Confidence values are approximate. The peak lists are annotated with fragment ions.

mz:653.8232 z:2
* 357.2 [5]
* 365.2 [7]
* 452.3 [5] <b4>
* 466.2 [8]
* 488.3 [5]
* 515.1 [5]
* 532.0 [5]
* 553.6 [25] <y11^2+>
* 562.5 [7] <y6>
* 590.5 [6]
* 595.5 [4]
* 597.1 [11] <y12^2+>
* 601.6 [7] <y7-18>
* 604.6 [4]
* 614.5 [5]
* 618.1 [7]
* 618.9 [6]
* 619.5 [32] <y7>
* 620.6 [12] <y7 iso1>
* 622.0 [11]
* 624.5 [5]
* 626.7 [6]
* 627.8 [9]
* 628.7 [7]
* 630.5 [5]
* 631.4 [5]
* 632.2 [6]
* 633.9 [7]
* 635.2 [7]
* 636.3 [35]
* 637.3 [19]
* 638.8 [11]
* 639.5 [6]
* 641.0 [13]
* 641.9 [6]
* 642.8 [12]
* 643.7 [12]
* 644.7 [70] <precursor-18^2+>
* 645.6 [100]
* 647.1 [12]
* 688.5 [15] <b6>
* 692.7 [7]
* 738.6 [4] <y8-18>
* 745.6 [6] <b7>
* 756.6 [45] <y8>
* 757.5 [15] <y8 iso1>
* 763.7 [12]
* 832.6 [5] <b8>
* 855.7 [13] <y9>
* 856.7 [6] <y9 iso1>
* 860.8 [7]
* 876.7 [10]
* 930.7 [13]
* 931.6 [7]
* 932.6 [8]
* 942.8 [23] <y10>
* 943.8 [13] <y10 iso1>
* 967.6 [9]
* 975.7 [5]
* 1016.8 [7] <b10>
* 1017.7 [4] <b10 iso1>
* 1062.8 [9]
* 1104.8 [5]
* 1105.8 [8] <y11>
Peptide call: NSYSVHGSALGSK
Match confidence: 0.99
Elemental formula: C55H87N17O20 | Precursor error: +0.4 ppm | Share of listed intensity explained: 42% | Cleavages seen: 9 of 12 | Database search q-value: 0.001 | Order not fixed by the main ion series: A9-L10, G11-K13

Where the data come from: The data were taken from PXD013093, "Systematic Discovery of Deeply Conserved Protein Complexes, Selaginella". The sample was sourced from Selaginella moellendorffii. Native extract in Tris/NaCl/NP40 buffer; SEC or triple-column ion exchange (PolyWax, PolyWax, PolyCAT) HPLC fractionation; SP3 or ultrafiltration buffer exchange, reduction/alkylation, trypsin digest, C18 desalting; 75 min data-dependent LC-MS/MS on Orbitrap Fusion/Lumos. The sample: run type: fraction series; material: green tissue; extract: native protein extract, size exclusion chromatography; fraction: SEC fraction 23. Cleaved with trypsin. What were the spectra measured on? Orbitrap Fusion Lumos. MS2 resolution: low (0.5 m/z tolerance).